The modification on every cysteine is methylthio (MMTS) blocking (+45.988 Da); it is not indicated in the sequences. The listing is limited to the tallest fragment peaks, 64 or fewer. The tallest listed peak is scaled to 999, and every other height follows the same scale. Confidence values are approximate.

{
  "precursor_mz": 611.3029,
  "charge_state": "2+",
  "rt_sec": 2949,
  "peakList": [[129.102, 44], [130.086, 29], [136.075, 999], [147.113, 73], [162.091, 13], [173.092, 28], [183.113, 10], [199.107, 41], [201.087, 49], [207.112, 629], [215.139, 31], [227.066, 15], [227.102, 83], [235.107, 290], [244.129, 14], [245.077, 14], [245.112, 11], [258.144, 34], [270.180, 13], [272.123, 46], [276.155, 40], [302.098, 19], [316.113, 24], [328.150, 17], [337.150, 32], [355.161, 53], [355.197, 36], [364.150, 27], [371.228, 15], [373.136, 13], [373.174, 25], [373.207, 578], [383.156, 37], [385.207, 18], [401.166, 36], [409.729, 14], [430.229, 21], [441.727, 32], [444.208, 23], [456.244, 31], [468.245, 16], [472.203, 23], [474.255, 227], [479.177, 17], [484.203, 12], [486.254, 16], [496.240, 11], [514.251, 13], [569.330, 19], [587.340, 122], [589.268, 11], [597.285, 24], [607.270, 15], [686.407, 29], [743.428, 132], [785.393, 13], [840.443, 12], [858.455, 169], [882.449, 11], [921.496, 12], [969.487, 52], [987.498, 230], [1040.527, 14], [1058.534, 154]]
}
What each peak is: 129.102 = y1-H2O, 130.086 = y1-NH3, 136.075 = immonium Y, 147.113 = y1, 173.092 = AE-CO internal, 199.107 = TP internal, 201.087 = AE internal, 207.112 = a2, 215.139 = IT internal, 227.066 = EN(deam)-H2O internal, 227.102 = PE internal, 235.107 = b2, 245.077 = EN(deam) internal, 258.144 = y2-H2O, 270.180 = GVI internal, 272.123 = N(deam)GV internal, 276.155 = y2, 302.098 = EN(deam)G internal, 316.113 = AEN(deam) internal, 328.150 = TPE internal, 355.197 = y3-H2O, 364.150 = b3, 371.228 = GVIT internal, 373.136 = AEN(deam)G internal, 373.207 = y3, 385.207 = N(deam)GVI internal, 401.166 = EN(deam)GV internal, 456.244 = y4-H2O, 474.255 = y4, 479.177 = b4, 569.330 = y5-H2O, 587.340 = y5, 686.407 = y6, 743.428 = y7, 840.443 = y8-H2O, 858.455 = y8, 969.487 = y9-H2O, 987.498 = y9, 1040.527 = y10-H2O, 1058.534 = y10
Candidates, best first:
  YAEN(deam)GVITPEK | 99%
Elemental formula: C54H84N12O20; Precursor mass error: -1.0 ppm; Matched intensity: 91%; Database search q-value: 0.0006; Observed mass: 1220.591 Da

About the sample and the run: Species: Marchantia polymorpha. Proteins were cut into peptides with trypsin. Instrument and fragmentation method: Orbitrap Exploris 480, HCD.